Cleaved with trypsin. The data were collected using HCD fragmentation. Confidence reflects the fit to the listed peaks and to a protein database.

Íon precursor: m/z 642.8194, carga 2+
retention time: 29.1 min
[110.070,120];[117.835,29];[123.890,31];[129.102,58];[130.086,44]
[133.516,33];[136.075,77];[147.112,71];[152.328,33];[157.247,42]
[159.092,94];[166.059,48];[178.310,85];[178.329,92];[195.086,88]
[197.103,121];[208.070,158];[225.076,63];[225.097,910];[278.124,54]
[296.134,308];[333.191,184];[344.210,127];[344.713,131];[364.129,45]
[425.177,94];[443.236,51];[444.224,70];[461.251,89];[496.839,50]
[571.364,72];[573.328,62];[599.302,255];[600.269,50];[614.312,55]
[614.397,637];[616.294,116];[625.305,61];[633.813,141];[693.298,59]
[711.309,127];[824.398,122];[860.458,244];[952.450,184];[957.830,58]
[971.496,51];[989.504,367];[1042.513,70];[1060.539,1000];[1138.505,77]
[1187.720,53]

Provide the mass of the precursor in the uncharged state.
The value is 1283.624 Da, the product of (m/z − 1.00728) and 2.

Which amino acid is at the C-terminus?
The residue is lysine (K).

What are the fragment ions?
Imm-H 110.070 | y1-H2O 129.102 | y1-NH3 130.086 | y1 147.112 | Imm-W 159.092 | a2 197.103 | b2 225.097 | b3-H2O 278.124 | b3 296.134 | y2 333.191 | b4 425.177 | y3-H2O 443.236 | y3-NH3 444.224 | y3 461.251 | y10(2+) 599.302 | prec-H2O(2+) 633.813 | b7-H2O 693.298 | b7 711.309 | b8 824.398 | y7 860.458 | b9 952.450 | y8-H2O 971.496 | y8 989.504 | y9-H2O 1042.513 | y9 1060.539

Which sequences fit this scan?
1. SHAEGTQIQWK, 0.99

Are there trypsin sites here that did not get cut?
Zero.